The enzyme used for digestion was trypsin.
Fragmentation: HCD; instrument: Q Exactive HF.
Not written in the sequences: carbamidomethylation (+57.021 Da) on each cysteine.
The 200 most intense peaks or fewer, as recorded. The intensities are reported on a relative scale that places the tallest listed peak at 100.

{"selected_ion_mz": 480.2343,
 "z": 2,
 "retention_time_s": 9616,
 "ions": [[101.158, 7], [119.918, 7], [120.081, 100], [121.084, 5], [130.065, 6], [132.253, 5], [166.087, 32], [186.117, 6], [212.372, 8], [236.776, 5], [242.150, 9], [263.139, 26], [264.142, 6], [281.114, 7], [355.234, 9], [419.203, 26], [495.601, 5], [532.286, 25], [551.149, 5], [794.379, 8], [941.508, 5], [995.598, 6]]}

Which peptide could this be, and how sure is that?
RFDLFDF
How sure: firm, 98%

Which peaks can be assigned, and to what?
{"166.087": "y1", "281.114": "y2", "419.203": "b3", "532.286": "b4", "794.379": "b6", "120.081": "immonium F", "121.084": "immonium F M+1"}

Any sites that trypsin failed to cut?
Cleavage was missed after R1, for a total of 1.

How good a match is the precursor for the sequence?
By calculation the m/z is 480.2347, which means an error of -0.9 ppm.

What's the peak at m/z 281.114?
The annotation at m/z 281.114 is y2, which stands for the last 2 residues (DF), charge 1+.